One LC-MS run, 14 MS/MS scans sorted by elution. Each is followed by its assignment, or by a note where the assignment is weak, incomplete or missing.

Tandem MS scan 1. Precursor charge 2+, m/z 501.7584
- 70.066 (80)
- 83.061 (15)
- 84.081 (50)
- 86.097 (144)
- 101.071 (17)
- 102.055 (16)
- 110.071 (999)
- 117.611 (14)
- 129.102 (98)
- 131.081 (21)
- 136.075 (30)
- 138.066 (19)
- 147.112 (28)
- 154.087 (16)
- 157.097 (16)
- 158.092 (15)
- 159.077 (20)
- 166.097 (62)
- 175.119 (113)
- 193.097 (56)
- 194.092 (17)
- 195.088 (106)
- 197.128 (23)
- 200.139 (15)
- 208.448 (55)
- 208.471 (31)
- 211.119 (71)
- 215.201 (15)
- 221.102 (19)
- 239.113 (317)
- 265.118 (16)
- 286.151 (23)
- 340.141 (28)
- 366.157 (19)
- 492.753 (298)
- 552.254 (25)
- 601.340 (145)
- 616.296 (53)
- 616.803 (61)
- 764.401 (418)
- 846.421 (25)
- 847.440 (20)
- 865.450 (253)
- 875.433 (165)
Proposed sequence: HTYVGAAQR
How sure: leaning, 75%
Matched peaks:
* 175.12 = y1
* 601.34 = y6
* 764.40 = y7
* 865.45 = y8
* 239.11 = b2
* 158.09 = y1-NH3
* 286.15 = y2-NH3
* 847.44 = y8-H2O
* 221.10 = b2-H2O
* 211.12 = a2
* 492.75 = precursor-H2O^2
* 129.10 = internal-VG-CO
* 157.10 = internal-VG
* 265.12 = internal-TY
* 101.07 = imm(Q)
* 110.07 = imm(H)
* 136.08 = imm(Y)

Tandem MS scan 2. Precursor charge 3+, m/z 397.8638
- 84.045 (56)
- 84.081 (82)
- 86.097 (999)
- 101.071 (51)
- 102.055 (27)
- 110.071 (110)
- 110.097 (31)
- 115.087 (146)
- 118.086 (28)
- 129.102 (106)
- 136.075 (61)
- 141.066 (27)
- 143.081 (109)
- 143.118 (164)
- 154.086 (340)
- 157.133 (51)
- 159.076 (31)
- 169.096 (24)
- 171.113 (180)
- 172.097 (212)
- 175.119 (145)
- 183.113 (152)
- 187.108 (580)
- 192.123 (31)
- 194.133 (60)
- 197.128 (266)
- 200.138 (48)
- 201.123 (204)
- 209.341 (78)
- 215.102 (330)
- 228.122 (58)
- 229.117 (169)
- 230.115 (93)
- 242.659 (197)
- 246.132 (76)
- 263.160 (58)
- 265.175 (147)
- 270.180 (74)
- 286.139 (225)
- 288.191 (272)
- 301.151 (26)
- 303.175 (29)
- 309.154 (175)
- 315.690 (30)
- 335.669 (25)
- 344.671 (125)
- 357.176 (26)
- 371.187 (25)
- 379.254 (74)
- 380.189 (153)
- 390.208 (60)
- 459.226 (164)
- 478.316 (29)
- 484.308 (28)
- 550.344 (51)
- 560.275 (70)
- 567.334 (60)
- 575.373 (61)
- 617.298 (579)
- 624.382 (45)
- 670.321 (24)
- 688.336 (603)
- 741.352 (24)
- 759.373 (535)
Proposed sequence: no confident match

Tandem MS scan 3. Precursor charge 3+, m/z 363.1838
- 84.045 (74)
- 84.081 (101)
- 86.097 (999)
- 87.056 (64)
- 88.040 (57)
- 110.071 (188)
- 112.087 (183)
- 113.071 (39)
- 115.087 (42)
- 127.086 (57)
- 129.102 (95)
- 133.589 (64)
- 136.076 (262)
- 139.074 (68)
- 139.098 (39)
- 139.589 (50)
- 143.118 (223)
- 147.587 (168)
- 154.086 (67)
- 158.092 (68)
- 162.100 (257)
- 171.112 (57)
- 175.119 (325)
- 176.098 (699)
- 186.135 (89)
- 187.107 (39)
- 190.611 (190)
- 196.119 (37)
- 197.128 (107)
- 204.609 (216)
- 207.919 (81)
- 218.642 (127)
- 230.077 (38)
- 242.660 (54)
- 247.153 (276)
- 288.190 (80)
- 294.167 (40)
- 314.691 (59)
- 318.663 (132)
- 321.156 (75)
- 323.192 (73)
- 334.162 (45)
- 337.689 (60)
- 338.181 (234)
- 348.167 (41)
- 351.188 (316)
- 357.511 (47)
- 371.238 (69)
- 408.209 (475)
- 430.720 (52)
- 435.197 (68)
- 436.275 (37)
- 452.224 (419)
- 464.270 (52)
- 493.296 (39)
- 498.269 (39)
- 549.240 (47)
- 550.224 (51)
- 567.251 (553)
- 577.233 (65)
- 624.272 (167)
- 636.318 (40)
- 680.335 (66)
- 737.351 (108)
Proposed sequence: no reliable match

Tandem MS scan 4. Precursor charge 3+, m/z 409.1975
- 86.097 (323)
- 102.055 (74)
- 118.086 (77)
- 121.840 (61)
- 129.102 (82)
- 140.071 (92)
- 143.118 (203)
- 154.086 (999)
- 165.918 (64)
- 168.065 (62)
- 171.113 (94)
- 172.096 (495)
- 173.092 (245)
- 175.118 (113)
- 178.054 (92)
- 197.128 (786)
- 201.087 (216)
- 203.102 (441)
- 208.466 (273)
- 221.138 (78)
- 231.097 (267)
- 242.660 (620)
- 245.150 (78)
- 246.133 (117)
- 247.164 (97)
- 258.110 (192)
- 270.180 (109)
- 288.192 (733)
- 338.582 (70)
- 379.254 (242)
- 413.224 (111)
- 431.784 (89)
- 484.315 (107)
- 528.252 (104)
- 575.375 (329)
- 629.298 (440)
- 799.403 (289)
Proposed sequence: no reliable match

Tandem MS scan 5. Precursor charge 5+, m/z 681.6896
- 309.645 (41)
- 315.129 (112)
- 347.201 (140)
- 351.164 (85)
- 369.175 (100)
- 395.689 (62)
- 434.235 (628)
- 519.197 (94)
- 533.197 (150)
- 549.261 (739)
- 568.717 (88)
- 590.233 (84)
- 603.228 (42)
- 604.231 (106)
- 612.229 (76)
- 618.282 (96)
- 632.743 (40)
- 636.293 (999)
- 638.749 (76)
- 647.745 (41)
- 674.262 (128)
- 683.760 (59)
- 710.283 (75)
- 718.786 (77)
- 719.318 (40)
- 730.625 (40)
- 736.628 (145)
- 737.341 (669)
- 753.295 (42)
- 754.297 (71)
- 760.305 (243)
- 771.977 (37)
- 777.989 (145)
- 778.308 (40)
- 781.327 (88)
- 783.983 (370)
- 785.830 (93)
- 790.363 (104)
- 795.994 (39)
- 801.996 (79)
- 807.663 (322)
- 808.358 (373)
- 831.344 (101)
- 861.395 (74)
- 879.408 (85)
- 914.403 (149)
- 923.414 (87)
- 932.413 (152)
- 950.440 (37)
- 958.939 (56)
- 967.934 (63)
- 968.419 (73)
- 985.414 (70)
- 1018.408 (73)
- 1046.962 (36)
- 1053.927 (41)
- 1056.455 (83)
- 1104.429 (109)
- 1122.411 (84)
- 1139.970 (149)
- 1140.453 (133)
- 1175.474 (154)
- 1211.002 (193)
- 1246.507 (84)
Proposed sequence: not identified

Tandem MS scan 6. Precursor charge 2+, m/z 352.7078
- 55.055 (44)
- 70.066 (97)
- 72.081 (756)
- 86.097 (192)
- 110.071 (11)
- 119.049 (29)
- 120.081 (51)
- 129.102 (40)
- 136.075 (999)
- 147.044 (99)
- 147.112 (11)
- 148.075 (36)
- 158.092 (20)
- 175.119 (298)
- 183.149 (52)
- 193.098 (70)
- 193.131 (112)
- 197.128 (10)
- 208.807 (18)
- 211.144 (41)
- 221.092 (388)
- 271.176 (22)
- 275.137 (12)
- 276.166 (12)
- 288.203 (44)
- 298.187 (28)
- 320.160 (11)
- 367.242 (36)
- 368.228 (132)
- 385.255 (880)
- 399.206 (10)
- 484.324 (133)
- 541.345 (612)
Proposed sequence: no confident match

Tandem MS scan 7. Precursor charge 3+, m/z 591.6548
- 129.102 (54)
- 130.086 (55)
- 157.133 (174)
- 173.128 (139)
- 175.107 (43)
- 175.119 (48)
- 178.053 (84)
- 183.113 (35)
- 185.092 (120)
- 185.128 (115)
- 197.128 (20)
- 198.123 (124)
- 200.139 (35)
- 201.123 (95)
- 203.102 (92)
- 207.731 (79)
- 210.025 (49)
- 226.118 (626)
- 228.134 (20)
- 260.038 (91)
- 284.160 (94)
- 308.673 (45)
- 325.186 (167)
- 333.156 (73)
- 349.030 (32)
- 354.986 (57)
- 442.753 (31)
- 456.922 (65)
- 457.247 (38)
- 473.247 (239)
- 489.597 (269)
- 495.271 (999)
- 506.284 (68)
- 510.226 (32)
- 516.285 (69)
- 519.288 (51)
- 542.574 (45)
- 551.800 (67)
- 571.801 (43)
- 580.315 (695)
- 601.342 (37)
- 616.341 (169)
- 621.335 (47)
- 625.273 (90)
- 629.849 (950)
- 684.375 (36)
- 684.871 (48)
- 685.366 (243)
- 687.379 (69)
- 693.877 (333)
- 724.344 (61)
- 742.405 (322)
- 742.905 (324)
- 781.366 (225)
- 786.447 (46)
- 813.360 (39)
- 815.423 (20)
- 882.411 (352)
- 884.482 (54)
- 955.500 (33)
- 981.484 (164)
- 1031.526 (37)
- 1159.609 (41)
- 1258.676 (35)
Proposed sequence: none found

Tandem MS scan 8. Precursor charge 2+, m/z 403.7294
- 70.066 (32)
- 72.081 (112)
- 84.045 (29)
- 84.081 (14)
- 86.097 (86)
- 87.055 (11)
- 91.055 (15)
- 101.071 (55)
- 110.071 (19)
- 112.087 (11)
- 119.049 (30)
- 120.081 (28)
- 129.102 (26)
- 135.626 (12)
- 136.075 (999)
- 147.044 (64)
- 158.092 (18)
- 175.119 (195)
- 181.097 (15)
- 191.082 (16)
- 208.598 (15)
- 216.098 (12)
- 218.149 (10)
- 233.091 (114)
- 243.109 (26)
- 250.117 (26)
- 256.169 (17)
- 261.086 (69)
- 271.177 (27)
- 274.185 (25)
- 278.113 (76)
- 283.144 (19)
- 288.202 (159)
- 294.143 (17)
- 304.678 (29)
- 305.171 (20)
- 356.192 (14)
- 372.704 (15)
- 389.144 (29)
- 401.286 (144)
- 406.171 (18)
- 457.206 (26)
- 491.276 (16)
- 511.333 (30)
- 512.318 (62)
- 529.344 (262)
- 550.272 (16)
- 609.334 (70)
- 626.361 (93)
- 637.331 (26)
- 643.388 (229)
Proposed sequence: not identified

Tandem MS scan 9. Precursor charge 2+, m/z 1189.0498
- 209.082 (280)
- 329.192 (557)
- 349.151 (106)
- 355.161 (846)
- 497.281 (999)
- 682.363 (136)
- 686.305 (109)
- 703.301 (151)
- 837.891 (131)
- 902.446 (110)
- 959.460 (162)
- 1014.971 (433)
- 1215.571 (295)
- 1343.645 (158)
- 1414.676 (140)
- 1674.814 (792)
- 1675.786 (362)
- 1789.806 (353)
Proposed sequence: no confident match

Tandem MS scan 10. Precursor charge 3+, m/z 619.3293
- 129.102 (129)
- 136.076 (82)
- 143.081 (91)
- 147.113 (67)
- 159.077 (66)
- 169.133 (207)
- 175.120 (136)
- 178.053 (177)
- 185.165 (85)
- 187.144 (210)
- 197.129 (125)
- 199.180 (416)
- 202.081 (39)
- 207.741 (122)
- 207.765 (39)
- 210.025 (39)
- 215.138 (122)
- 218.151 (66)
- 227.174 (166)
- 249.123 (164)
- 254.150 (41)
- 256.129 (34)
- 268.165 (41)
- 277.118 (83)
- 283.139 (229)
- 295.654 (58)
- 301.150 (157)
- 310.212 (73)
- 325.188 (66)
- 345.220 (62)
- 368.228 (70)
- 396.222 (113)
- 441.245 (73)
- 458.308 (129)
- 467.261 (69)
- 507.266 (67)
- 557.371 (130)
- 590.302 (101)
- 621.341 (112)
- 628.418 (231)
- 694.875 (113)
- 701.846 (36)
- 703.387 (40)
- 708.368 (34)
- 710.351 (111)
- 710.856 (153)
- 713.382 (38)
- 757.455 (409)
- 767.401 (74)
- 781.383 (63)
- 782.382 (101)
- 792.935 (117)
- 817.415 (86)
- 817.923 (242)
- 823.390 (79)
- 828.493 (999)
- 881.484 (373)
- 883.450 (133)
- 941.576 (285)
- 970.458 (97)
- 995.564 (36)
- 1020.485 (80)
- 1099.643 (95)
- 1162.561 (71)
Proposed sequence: unknown

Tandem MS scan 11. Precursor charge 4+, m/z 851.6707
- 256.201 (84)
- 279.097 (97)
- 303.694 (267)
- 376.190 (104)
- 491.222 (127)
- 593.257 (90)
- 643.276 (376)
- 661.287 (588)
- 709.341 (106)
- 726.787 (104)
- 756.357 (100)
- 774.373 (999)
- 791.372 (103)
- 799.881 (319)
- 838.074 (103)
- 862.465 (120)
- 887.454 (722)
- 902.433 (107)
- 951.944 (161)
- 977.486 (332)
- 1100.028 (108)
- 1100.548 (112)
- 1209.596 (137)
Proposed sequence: no reliable match

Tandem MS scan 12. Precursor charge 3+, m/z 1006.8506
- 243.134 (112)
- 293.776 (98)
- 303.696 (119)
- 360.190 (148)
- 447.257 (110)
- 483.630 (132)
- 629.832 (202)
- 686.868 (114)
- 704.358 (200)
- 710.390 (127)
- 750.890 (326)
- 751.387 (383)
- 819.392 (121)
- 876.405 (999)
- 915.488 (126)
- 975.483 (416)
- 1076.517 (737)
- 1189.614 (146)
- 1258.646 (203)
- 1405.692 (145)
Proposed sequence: not identified

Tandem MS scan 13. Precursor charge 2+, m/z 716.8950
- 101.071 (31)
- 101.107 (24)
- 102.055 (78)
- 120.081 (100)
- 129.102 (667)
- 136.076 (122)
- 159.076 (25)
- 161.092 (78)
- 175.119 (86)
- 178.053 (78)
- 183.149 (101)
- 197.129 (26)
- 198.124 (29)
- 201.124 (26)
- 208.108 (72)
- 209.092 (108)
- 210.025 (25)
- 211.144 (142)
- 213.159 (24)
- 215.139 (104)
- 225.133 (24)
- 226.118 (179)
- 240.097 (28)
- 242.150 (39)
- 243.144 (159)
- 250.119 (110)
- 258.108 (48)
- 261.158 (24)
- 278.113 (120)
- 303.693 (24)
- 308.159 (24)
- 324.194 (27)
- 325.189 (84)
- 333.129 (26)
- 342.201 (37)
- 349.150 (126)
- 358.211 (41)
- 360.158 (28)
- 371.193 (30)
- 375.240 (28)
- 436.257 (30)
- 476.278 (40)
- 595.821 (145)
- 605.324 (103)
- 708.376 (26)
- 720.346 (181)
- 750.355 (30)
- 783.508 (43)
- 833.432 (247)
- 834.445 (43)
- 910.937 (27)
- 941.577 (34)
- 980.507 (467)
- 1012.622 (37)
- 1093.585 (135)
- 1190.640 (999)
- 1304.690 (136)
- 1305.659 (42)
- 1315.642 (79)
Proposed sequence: unidentified

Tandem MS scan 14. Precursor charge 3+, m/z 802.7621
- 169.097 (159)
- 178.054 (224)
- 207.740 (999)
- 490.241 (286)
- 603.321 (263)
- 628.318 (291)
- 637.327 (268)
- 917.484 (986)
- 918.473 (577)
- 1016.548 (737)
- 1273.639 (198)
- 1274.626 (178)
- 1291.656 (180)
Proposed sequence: APVILDHVDETTVVNSLLWER
How sure: fairly confident, 90%
Modified residues: none | Calculated monoisotopic mass: 2405.2591 Da
Matched peaks:
* 490.24 = y3
* 603.32 = y4
* 917.48 = y7
* 1016.55 = y8
* 169.10 = b2
* 1291.66 = b12
* 1273.64 = b12-H2O
* 637.33 = b12-H2O^2

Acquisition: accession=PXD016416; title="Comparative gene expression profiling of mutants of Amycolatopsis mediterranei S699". Taxon: Amycolatopsis mediterranei S699. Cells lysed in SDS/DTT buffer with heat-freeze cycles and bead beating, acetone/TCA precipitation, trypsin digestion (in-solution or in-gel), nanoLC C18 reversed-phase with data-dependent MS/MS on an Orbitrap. Conditions of this sample: material: cells. The protease used was trypsin. The instrument used was Q Exactive.